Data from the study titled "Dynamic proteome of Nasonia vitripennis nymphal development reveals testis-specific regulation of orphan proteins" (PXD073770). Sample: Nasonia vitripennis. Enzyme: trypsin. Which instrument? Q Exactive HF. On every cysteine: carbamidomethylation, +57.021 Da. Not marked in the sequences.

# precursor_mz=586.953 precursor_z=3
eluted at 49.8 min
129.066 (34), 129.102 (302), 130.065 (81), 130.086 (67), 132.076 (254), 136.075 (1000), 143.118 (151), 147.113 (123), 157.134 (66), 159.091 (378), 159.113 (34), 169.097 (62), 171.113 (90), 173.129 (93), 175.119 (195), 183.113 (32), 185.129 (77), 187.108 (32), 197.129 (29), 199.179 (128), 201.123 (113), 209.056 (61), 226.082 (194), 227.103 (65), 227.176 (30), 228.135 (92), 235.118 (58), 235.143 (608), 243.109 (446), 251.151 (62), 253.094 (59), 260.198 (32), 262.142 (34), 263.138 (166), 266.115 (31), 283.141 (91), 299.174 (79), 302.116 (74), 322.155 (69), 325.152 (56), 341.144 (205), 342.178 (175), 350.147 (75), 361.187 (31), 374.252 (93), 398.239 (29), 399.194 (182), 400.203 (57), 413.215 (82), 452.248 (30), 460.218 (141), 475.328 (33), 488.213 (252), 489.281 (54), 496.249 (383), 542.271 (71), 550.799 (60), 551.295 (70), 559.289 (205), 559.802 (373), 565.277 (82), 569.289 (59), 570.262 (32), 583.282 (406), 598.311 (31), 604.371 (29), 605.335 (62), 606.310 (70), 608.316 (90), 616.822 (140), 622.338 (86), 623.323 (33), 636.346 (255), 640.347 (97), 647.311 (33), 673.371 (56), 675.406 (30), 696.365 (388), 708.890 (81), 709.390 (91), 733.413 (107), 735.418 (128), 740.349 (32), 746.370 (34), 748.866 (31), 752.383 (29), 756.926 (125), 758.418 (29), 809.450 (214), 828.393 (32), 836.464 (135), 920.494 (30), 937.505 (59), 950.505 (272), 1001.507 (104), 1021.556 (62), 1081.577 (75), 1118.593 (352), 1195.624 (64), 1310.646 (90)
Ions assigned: y1 +K 147.113 | y2 +D 262.142 | y3 +H 399.194 | y4 +P 496.249 | y5 +S 583.282 | y6 +I 696.365 | y7 +I 809.450 | y8 +Q 937.505 | y10 +GS 1081.577 | y11 +N 1195.624 | y11^2+ 598.311 | y12 +D 1310.646 | y13^2+ +W 748.866 | b2 +VY 263.138 | y1-H2O 129.102 | y1-NH3 130.086 | y5-H2O 565.277 | y5-H2O^2+ 283.141 | y8-NH3 920.494 | y12-NH3^2+ 647.311 | b13-H2O^2+ 740.349 | a2 235.143 | int. PHD 350.147 | immonium Y 136.075 | immonium W 159.091
Peptide call: VYWDNGSQIISPHDK (confidence 0.99)
Calculated monoisotopic mass: 1757.8373 Da; Intensity explained: 40%; Organism: Nasonia vitripennis; Precursor neutral mass: 1757.837 Da
Probable second peptide in the scan: NQVALNPANTVFDAKR, charge 3, m/z 586.65; its peaks: y1 175.119 | b2 243.109 | b3 342.178 | y3 374.252 | b4 413.215 | y4 489.281 | y5 636.346 | y6 735.418 | y7 836.464 | y8 950.505 | y10 1118.593